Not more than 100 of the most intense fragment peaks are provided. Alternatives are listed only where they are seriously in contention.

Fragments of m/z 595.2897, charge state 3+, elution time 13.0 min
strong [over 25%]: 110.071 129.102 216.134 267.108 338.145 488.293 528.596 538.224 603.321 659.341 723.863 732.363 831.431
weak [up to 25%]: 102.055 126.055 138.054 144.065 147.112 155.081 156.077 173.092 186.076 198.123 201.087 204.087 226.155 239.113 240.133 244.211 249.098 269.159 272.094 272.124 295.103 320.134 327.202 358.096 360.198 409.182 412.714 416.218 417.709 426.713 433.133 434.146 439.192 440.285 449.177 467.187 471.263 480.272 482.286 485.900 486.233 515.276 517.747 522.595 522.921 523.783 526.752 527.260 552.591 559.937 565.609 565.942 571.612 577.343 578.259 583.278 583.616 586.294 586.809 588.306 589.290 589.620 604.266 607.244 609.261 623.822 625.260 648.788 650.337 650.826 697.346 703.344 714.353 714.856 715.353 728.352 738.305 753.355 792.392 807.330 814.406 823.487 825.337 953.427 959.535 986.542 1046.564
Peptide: AEHEAAESKVEDNRAK
Conf.: firm
Next best: none close
Modifications: none; Elemental formula: C72H118N24O29; Monoisotopic mass: 1782.8497 Da; Explained intensity: 78%; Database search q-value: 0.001
Fragment ions:
102.06	E immonium
110.07	H immonium
129.10	y1-H2O+
147.11	y1+
173.09	a2+
198.12	internal SK-H2O
201.09	b2+
216.13	internal SK
239.11	internal EH-CO
249.10	internal EH-H2O
267.11	internal EH
272.12	internal EAA
320.13	b3-H2O+
338.15	b3+
409.18	internal HEAA
416.22	y7++
439.19	a4+
449.18	b4-H2O+
467.19	b4+
471.26	y4-NH3+
488.29	y4+
517.75	b10-H2O++
523.78	y9++
526.75	b10++
528.60	y14+++
538.22	b5+
571.61	y15+++
586.29	y5-NH3+
588.31	y10++
589.29	precursor-H2O+++
589.62	precursor-NH3+++
603.32	y5+
609.26	b6+
623.82	y11++
648.79	b12++
650.34	y12-H2O++
650.83	y12-NH3++
659.34	y12++
714.35	y6-H2O+
714.86	y13-H2O++
715.35	y13-NH3++
723.86	y13++
732.36	y6+
738.31	b7+
792.39	y14++
807.33	b8-H2O+
814.41	y7-NH3+
825.34	b8+
831.43	y7+
953.43	b9+
959.54	y8+
1046.56	y9+

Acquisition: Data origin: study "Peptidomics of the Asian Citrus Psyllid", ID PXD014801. Taxon: Diaphorina citri. No enzymatic digestion preceded the measurement of these peptides. The data come from Orbitrap Fusion Lumos.